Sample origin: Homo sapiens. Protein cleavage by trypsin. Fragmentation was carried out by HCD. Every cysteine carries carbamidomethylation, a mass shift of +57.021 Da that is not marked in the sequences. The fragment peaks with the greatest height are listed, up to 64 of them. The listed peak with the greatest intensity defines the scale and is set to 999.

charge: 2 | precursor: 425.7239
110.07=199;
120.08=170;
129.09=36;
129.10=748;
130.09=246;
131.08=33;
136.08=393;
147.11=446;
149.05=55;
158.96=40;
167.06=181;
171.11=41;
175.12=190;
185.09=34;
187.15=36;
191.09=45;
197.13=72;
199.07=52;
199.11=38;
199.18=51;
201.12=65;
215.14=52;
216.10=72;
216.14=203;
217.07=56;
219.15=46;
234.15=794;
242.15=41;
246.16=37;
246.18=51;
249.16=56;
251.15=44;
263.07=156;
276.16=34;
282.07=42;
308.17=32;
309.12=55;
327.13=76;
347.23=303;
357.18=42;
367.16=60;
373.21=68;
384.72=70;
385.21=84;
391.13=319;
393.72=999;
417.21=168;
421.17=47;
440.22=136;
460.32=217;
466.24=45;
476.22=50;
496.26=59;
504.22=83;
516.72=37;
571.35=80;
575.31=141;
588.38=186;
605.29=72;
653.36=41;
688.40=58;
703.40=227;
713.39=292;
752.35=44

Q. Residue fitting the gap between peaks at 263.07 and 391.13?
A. The interval measures 128.06 and matches glutamine (Q), residue mass 128.06.

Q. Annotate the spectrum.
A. y1 +K (147.11) | y2 +S (234.15) | y3 +I (347.23) | y4 +I (460.32) | y5 +Q (588.38) | y6 +D (703.40) | b2 +M(ox)D (263.07) | b3 +Q (391.13) | b4 +I (504.22) | y1-18 (129.10) | y1-17 (130.09) | y2-18 (216.14) | y5-17 (571.35) | b2-64 (199.07) | b3-64 (327.13) | b4-64 (440.22) | a4 (476.22) | precursor-64^2 (393.72) | precursor-17^2 (417.21) | internal DQI (357.18)

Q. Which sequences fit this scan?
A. M(ox)DQIISK (confidence 99%)

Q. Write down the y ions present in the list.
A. y1, y2, y3, y4, y5 and y6.

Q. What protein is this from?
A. PiggyBac transposable element-derived protein 1 (PGBD1, Q96JS3), residues 742 to 748.

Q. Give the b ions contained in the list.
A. b2, b3 and b4.